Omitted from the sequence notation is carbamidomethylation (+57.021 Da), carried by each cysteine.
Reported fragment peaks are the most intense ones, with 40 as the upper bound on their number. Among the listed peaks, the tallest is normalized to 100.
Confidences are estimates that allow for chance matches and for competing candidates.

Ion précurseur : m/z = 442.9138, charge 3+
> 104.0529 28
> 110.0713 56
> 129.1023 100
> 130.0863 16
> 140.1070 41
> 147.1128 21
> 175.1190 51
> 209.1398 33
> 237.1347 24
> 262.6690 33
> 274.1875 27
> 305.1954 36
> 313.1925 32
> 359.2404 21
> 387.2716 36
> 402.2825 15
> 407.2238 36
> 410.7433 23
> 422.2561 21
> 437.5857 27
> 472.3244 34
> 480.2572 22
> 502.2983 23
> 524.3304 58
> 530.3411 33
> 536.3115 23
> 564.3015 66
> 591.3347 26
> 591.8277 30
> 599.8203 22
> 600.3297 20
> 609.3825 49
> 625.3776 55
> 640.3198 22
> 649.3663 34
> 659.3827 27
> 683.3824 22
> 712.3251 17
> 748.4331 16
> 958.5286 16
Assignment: KAPAPFRPASER
P(correct): 0.90
Next best: none in contention
Mods: none
Elemental formula: C59H95N19O16
Theoretical neutral mass: 1325.7204 Da
Neutral mass: 1325.720 Da
Assignments:
m/z 175.1190: y1
m/z 480.2572: y8++
m/z 564.3015: y10++
m/z 599.8203: y11++

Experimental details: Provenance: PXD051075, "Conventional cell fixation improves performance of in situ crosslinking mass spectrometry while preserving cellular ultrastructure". Species in the dataset: Escherichia coli and Homo sapiens. The sample: strain: A549; material: cells; treatment: no fixation; dose: 1 mM labeling reagent; time: 30 min labeling; medium: Ham's F-12K with 10% FBS. Protease: trypsin. Instrument: Orbitrap Eclipse, HCD.